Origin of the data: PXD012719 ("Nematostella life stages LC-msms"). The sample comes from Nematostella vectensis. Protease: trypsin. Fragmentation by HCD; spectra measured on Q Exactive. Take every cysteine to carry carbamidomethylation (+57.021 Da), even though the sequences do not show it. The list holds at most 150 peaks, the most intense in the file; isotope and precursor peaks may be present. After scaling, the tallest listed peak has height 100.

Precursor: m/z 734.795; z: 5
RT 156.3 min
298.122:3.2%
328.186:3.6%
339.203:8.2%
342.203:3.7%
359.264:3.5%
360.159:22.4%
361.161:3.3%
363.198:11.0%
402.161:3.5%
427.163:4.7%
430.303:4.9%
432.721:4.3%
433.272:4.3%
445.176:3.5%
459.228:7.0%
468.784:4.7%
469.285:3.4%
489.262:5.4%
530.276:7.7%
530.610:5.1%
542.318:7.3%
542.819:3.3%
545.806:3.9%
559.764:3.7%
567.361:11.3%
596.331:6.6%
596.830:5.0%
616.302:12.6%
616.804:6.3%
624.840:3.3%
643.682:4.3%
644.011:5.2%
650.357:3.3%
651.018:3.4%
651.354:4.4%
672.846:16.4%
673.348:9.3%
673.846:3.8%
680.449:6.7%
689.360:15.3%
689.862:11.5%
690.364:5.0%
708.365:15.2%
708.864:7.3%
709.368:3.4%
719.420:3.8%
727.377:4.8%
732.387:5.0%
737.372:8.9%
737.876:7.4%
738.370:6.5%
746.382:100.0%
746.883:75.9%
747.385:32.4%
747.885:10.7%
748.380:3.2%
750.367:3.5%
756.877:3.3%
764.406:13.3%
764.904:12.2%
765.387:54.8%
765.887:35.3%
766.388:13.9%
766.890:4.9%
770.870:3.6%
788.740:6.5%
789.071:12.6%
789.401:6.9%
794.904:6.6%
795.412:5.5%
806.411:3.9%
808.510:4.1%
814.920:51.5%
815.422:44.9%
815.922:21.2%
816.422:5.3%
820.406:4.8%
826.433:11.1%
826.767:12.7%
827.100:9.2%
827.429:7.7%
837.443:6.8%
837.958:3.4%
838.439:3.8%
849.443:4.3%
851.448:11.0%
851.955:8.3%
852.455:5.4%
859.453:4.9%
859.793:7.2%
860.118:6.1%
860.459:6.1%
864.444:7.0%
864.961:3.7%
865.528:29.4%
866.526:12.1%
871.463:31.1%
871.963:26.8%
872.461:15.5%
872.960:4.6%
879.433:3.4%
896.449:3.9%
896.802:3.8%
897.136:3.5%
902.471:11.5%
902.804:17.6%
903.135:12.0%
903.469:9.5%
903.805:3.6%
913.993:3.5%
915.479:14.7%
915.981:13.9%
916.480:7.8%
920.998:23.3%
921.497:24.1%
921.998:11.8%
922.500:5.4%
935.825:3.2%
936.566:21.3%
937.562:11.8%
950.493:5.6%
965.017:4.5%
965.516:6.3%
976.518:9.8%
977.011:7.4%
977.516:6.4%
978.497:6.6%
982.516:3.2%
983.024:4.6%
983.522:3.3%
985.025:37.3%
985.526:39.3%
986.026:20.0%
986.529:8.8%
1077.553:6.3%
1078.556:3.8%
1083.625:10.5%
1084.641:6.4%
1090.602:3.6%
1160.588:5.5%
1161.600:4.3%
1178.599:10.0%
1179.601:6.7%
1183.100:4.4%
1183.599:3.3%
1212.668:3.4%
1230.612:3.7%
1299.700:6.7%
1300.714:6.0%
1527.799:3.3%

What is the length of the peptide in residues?
Length: 33 residues.

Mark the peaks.
y(3) +STR (363.198), y(8)(2+) (459.228), y(10)(2+) +NS (559.764), y(11)(2+) +I (616.302), y(12)(2+) +I (672.846), y(13)(2+) +A (708.365), y(14)(2+) +N (765.387), y(15)(2+) +V (814.920), y(16)(2+) +L (871.463), y(17)(2+) +V (920.998), y(18)(2+) +Q (985.025), b(6) (727.377), b(7) +H (864.444), b(7)(2+) (432.721), b(8)(2+) +L (489.262), b(9) +L (1090.602), b(9)(2+) (545.806), b(10)(2+) +T (596.331), b(11)(2+) +G (624.840), b(12)(2+) +E (689.360), b(13)(2+) +N (746.382), b(14)(2+) +P (794.904), b(14)(3+) (530.276), b(15)(2+) +L (851.448), b(16)(2+) +Q (915.479), b(17)(2+) +V (965.017), b(17)(3+) (643.682), y(14)-NH3(2+) (756.877), y(15)-NH3(2+) (806.411), y(18)-NH3(2+) (976.518), b(13)-H2O(2+) (737.372), internal-PLQ (339.203), internal-TGEN (402.161), b(14)(3+) 13C (530.610), b(10)(2+) 13C (596.830), y(11)(2+) 13C (616.804), b(17)(3+) 13C (644.011), y(12)(2+) 13C (673.348), y(12)(2+) 13C2 (673.846), b(12)(2+) 13C (689.862), b(12)(2+) 13C2 (690.364), y(13)(2+) 13C (708.864), y(13)(2+) 13C2 (709.368), b(13)-H2O(2+) 13C (737.876), b(13)(2+) 13C (746.883), b(13)(2+) 13C2 (747.385), b(13)(2+) 13C3 (747.885), y(14)(2+) 13C (765.887), y(14)(2+) 13C2 (766.388), y(14)(2+) 13C3 (766.890), b(14)(2+) 13C (795.412), y(15)(2+) 13C (815.422), y(15)(2+) 13C2 (815.922), y(15)(2+) 13C3 (816.422), b(15)(2+) 13C (851.955), b(15)(2+) 13C2 (852.455), y(16)(2+) 13C (871.963), y(16)(2+) 13C2 (872.461), y(16)(2+) 13C3 (872.960), b(16)(2+) 13C (915.981), b(16)(2+) 13C2 (916.480), y(17)(2+) 13C (921.497), y(17)(2+) 13C2 (921.998), y(17)(2+) 13C3 (922.500), b(17)(2+) 13C (965.516), y(18)-NH3(2+) 13C (977.011), y(18)-NH3(2+) 13C2 (977.516), y(18)(2+) 13C (985.526), y(18)(2+) 13C2 (986.026), y(18)(2+) 13C3 (986.529)

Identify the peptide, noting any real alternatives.
HSFEIIHLLTGENPLQVLVNAIINSGPREDSTR
Chance of being right: 99%
Apparently also in the isolation window: MVEVLAEEAHVVTPMSEFAGQIHAIVK (4+, m/z 734.63): y(3) (359.264), b(3) (360.159), y(4) (430.303), y(5) (567.361), y(6) (680.449), y(8) (865.528), y(9) (936.566), y(10) (1083.625), y(11) (1212.668), y(12) (1299.700), y(14) (1527.799)